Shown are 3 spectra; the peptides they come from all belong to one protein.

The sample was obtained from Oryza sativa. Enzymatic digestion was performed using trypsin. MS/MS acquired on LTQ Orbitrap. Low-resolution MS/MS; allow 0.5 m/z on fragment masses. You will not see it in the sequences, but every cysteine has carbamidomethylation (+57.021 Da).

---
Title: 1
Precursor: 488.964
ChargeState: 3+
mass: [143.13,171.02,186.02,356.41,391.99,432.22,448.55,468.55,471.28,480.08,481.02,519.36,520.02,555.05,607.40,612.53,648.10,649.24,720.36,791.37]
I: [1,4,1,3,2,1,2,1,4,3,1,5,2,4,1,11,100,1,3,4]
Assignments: 648.10: y13 2+; 612.53: y12 2+; 519.36: y10 2+; 171.02: b2; 471.28: a6; 555.05: y11 2+; 356.41: y6 2+; 448.55: y8 2+
Shortlist:
1. AVADAAAIAGLRPLR - confident, 99%

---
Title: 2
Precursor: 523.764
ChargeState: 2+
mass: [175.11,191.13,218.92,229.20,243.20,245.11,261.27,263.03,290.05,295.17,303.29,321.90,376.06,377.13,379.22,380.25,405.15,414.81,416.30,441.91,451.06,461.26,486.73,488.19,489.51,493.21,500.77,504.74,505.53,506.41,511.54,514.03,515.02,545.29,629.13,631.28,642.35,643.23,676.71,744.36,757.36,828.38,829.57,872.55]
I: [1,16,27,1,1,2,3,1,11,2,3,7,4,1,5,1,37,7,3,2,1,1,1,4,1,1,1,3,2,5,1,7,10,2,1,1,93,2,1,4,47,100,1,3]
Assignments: 828.38: y7; 642.35: y5; 757.36: y6; 405.15: b4; 218.92: b2; 191.13: a2; 290.05: b3; 515.02: precursor-H2O 2+; 414.81: y7 2+; 321.90: y5 2+; 379.22: y6 2+; 488.19: y8 2+; 744.36: b7; 872.55: b8; 303.29: y2; 416.30: y3; 643.23: y5 13C; 631.28: b6; 175.11: y1; 829.57: y7 13C
Shortlist:
1. AFADPELQR - confident, 99%

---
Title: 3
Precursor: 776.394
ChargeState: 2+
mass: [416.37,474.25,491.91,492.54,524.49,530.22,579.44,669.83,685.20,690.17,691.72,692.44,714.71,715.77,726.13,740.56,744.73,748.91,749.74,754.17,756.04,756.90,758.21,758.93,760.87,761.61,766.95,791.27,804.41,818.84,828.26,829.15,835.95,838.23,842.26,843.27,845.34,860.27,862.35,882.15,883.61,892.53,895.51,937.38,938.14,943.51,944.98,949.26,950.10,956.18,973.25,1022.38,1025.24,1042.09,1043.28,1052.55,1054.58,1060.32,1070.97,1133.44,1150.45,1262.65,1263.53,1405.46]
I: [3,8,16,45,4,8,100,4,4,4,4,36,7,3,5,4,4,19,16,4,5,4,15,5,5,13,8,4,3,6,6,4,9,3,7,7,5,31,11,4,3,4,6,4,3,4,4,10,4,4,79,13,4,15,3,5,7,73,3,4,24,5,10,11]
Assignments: 579.44: y5; 973.25: b9; 1060.32: b10; 692.44: y6; 860.27: b8; 1150.45: y10; 491.91: y4; 1022.38: y9; 1405.46: b13; 862.35: y8; 1263.53: y11; 766.95: precursor-H2O 2+; 474.25: y4-H2O; 530.22: b5; 842.26: b8-H2O; 845.34: y8-NH3; 690.17: b6; 956.18: b9-NH3; 791.27: y7; 1133.44: y10-NH3
Shortlist:
1. GCALQCAVLSPTFK - confident, 99%

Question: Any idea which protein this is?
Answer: Heat shock protein Hsp70 (Os05g0181000, B9FI09).

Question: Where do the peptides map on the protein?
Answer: AFADPELQR (74-82), AVADAAAIAGLRPLR (155-169), GCALQCAVLSPTFK (372-385).

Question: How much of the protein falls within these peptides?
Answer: 38 of the 853 residues, or 4%.